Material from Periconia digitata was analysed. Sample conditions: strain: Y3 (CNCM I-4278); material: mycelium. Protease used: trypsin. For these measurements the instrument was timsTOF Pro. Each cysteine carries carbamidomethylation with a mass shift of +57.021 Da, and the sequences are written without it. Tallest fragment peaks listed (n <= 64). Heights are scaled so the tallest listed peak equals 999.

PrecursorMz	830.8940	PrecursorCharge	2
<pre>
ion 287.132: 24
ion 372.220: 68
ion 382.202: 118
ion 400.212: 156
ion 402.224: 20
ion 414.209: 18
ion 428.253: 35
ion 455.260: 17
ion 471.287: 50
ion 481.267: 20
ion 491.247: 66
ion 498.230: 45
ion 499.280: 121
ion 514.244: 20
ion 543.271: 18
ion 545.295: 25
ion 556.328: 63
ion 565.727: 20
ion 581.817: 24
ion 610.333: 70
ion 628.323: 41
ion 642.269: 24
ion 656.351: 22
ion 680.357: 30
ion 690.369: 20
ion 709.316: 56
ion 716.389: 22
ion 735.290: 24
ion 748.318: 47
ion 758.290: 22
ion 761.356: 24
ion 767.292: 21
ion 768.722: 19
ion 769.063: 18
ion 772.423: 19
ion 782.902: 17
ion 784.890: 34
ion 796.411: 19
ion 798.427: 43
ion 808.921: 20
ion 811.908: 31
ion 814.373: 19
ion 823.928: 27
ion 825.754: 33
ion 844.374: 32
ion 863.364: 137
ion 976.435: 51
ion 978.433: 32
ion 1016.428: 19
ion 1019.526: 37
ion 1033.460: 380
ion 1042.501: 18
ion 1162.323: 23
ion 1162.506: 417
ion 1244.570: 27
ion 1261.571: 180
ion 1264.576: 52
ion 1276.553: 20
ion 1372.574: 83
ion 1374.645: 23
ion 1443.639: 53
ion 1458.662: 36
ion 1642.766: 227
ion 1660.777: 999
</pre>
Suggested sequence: AAGSLVEGLDEEDEVK
How sure: strong
Next best: n/a
Modifications: none
Share of listed intensity explained: 65%
Cleavages seen: 8 of 15
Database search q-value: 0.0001
Source protein: Roadblock/LAMTOR2 domain-containing protein (PDIGIT_LOCUS1338, A0A9W4XH38)
Species: Periconia digitata
Specificity: one end was not made by the enzyme
Order not fixed by the main ion series: A1-S4, E12-K16
Fragment ions:
<pre>
ion 287.132: 24 [b4]
ion 372.220: 68 [a5]
ion 382.202: 118 [b5-18]
ion 400.212: 156 [b5]
ion 402.224: 20 [n/a]
ion 414.209: 18 [n/a]
ion 428.253: 35 [n/a]
ion 455.260: 17 [n/a]
ion 471.287: 50 [a6]
ion 481.267: 20 [b6-18]
ion 491.247: 66 [n/a]
ion 498.230: 45 [n/a]
ion 499.280: 121 [b6]
ion 514.244: 20 [n/a]
ion 543.271: 18 [n/a]
ion 545.295: 25 [n/a]
ion 556.328: 63 [n/a]
ion 565.727: 20 [n/a]
ion 581.817: 24 [n/a]
ion 610.333: 70 [n/a]
ion 628.323: 41 [b7]
ion 642.269: 24 [n/a]
ion 656.351: 22 [n/a]
ion 680.357: 30 [n/a]
ion 690.369: 20 [n/a]
ion 709.316: 56 [n/a]
ion 716.389: 22 [n/a]
ion 735.290: 24 [n/a]
ion 748.318: 47 [y6]
ion 758.290: 22 [n/a]
ion 761.356: 24 [n/a]
ion 767.292: 21 [n/a]
ion 768.722: 19 [n/a]
ion 769.063: 18 [n/a]
ion 772.423: 19 [n/a]
ion 782.902: 17 [n/a]
ion 784.890: 34 [n/a]
ion 796.411: 19 [n/a]
ion 798.427: 43 [b9]
ion 808.921: 20 [n/a]
ion 811.908: 31 [n/a]
ion 814.373: 19 [n/a]
ion 823.928: 27 [n/a]
ion 825.754: 33 [n/a]
ion 844.374: 32 [n/a]
ion 863.364: 137 [y7]
ion 976.435: 51 [y8]
ion 978.433: 32 [n/a]
ion 1016.428: 19 [y9-17]
ion 1019.526: 37 [n/a]
ion 1033.460: 380 [y9]
ion 1042.501: 18 [b11]
ion 1162.323: 23 [n/a]
ion 1162.506: 417 [y10]
ion 1244.570: 27 [n/a]
ion 1261.571: 180 [y11]
ion 1264.576: 52 [n/a]
ion 1276.553: 20 [n/a]
ion 1372.574: 83 [n/a]
ion 1374.645: 23 [y12]
ion 1443.639: 53 [n/a]
ion 1458.662: 36 [n/a]
ion 1642.766: 227 [n/a]
ion 1660.777: 999 [precursor]
</pre>